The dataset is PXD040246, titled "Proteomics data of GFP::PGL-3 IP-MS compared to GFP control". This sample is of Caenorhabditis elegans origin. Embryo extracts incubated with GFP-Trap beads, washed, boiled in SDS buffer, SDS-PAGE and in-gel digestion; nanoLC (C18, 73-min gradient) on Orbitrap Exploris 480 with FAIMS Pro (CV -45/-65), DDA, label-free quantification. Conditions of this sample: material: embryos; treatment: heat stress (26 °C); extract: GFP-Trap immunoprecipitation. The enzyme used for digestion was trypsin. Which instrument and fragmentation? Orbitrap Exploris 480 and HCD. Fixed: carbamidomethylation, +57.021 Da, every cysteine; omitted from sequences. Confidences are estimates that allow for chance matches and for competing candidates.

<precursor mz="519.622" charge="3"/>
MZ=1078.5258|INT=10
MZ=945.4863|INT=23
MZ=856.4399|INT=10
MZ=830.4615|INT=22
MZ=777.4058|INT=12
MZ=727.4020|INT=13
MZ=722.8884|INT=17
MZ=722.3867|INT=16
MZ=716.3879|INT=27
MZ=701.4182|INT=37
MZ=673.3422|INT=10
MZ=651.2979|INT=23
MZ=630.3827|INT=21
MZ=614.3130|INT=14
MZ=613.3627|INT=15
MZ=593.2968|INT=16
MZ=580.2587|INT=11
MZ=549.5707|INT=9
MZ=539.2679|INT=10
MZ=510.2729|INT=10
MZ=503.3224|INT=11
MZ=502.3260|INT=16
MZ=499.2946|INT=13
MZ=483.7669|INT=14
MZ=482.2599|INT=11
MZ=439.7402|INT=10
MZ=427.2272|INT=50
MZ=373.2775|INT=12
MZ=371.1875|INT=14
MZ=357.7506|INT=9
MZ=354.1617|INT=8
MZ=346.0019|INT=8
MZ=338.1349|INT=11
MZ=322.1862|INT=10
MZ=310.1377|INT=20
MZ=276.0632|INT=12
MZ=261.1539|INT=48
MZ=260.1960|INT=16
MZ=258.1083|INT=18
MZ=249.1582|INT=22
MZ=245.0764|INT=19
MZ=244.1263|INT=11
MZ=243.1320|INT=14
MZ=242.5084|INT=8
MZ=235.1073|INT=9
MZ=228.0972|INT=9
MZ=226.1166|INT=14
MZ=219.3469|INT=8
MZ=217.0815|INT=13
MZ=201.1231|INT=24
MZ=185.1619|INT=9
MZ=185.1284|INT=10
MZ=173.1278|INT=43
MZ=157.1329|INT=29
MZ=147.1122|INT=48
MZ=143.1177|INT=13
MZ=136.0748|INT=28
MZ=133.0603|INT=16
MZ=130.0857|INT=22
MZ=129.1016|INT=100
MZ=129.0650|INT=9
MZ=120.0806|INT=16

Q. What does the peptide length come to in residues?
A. The peptide is 13 residues long.

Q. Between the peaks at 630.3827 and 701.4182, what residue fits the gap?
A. Spacing 71.0355 -> alanine (A), residue mass 71.0371.

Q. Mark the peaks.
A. y1-H2O at 129.1016, y1-NH3 at 130.0857, y1 at 147.1122, y2 at 260.1960, y3 at 373.2775, b4-NH3 at 482.2599, y4 at 502.3260, y5-NH3 at 613.3627, y5 at 630.3827, y6 at 701.4182, y12^2 at 722.3867, y12^2 M+1 at 722.8884, b6 at 727.4020, y7 at 830.4615, b7 at 856.4399, y8 at 945.4863

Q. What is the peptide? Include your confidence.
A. IKEQIDEAQELLK
Confidence: 99%
Other possibilities: none found

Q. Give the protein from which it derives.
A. WD_REPEATS_REGION domain-containing protein (CELE_F46C5.9, G5EFD7), residues 435 to 447.